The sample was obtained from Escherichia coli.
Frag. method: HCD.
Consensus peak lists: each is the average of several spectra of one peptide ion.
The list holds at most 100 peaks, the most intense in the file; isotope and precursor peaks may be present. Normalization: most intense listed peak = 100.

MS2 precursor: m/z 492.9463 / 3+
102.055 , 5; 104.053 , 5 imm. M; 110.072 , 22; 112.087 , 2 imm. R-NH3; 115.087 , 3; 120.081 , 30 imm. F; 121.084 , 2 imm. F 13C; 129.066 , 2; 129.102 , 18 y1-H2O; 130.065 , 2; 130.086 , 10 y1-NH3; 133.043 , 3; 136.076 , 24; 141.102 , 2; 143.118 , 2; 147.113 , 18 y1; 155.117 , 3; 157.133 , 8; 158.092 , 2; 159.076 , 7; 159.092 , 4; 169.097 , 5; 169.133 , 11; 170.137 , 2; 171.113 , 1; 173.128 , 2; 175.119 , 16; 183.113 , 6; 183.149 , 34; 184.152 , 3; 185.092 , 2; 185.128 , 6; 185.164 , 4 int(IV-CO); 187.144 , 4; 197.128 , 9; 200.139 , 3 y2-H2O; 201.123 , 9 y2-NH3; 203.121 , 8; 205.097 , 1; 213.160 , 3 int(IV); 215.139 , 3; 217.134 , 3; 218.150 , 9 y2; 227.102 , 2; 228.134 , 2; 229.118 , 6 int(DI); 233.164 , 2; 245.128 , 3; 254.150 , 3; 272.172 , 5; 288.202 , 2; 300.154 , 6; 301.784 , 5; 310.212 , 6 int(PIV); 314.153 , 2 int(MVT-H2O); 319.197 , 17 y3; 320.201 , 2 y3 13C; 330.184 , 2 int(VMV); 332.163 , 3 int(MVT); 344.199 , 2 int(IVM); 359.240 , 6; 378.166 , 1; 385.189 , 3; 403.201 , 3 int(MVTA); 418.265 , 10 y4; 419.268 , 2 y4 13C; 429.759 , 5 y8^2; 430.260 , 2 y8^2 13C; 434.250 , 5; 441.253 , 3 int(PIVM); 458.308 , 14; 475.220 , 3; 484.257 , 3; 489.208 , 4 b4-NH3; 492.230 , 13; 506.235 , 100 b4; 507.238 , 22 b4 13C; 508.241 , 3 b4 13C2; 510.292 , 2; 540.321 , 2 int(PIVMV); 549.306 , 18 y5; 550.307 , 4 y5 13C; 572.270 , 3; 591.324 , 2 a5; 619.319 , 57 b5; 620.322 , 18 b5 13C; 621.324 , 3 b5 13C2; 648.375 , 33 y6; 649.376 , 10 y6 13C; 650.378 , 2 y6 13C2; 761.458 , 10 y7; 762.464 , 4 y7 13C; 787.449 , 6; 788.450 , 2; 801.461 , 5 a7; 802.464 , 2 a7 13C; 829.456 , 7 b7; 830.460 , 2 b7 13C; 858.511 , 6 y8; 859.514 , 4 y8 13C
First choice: RFSDIPIVMVTAK
Assignment confidence: 99%
Other possibilities: n/a
Chemical formula: C67H113N17O18S
Calculated mass: 1475.8170 Da
Share of listed intensity explained: 63%
Source protein: Transcriptional regulatory protein BaeR (baeR, P69228)
Residues: 78-90
Species: Escherichia coli
Order not fixed by the main ion series: R1-D4